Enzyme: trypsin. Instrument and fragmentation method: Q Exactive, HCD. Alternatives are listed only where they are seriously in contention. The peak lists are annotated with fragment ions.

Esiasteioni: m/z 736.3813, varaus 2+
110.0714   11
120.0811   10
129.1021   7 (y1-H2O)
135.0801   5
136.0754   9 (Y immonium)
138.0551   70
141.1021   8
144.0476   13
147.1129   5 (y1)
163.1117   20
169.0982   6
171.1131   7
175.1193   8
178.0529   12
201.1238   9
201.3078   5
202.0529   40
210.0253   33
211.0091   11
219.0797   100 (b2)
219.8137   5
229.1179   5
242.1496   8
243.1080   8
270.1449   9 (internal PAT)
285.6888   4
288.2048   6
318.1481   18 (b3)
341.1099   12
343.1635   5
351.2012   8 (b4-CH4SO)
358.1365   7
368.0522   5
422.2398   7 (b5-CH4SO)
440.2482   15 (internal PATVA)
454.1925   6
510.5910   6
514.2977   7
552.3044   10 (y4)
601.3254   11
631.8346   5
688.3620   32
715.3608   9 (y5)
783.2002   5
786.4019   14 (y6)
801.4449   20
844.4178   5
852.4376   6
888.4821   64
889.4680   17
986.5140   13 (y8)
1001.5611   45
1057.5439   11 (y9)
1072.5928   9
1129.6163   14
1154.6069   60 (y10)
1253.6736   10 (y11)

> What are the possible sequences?
1) AM(+15.99)VPATVAYYELK (near certain, 99%)

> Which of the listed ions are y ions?
y1, y4, y5, y6, y8, y9, y10 and y11.

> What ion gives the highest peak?
m/z 219.0797 is identified as b2, representing the first 2 residues (AM), charge 1+.

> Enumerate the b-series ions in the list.
b2 and b3.